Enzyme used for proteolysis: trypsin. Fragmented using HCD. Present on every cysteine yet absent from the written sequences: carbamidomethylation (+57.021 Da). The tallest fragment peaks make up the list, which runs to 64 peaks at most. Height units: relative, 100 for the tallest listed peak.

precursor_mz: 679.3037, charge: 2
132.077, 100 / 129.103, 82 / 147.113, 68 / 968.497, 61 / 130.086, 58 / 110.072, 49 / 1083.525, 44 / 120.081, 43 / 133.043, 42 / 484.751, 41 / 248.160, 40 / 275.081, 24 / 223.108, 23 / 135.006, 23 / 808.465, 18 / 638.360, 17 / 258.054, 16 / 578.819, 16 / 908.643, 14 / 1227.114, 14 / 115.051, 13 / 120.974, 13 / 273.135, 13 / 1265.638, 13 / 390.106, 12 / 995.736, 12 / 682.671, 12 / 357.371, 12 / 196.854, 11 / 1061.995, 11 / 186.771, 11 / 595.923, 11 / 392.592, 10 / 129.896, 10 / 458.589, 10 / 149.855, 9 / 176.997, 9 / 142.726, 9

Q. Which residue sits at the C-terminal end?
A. The residue is lysine (K).

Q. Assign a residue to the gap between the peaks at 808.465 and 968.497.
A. The distance between the peaks is 160.032, which fits the residue mass of cysteine (C) with carbamidomethylation, 160.031.

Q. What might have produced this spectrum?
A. {"NCDCGLRSFTK": "99%"}

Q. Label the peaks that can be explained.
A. 147.113 is y1 | 248.160 is y2 | 638.360 is y5 | 808.465 is y7 | 968.497 is y8 | 484.751 is y8++ | 1083.525 is y9 | 275.081 is b2 | 390.106 is b3 | 129.103 is y1-H2O | 130.086 is y1-NH3 | 258.054 is b2-NH3 | 120.081 is immonium F | 133.043 is immonium C(cam)

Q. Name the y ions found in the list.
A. y1, y2, y5, y7, y8 and y9.